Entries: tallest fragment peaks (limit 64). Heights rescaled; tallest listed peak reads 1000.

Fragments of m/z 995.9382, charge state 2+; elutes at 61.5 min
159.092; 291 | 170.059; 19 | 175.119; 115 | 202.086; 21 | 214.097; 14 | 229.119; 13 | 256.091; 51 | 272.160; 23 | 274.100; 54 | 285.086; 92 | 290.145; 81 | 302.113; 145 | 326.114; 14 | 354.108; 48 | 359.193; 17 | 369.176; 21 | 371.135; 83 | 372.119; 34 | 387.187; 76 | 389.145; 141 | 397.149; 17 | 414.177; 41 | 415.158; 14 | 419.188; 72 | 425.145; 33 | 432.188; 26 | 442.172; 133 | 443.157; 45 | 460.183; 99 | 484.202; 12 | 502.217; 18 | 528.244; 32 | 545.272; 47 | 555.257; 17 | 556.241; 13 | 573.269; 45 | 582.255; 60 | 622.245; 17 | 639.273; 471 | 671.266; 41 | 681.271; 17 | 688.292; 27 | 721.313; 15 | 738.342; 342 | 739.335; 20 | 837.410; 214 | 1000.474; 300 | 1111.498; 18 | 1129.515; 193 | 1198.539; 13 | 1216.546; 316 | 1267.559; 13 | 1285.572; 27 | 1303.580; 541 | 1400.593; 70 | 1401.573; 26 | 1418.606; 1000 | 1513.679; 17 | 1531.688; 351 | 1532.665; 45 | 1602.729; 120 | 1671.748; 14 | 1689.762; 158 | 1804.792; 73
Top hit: WDSAIDSSEYVVGYEDR 99%
Mods: none
Monoisotopic mass: 1989.8592 Da
Mass error: +1.3 ppm
Intensity explained: 89%
Cleavages seen: 16 of 16
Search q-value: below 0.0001
Protein's organism: Sordaria macrospora
Explained peaks: 1418.606 = y12, 1303.580 = y11, 639.273 = y5, 1531.688 = y13, 738.342 = y6, 1216.546 = y10, 1000.474 = y8, 159.092 = imm(W), 837.410 = y7, 1129.515 = y9, 1689.762 = y15, 302.113 = b2, 389.145 = b3, 442.172 = b4-H2O, 1602.729 = y14, 175.119 = y1, 460.183 = b4, 371.135 = b3-H2O, 290.145 = y2, 387.187 = internal DSAI, 1804.792 = y16, 419.188 = y3, 1400.593 = y12-H2O, 582.255 = y4, 545.272 = a5, 573.269 = b5, 688.292 = b6, 1285.572 = y11-H2O, 432.188 = a4, 1401.573 = y12-NH3, 272.160 = internal SAI, 1111.498 = y9-H2O, 555.257 = b5-H2O, 1513.679 = y13-H2O, 622.245 = y5-NH3, 721.313 = y6-NH3, 1671.748 = y15-H2O, 229.119 = internal ID, 1198.539 = y10-H2O

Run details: The sample was prepared from Sordaria macrospora. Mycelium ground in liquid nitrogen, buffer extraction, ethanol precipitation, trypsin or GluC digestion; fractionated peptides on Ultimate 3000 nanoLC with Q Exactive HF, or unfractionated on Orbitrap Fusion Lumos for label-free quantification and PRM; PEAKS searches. Proteins were proteolysed with trypsin.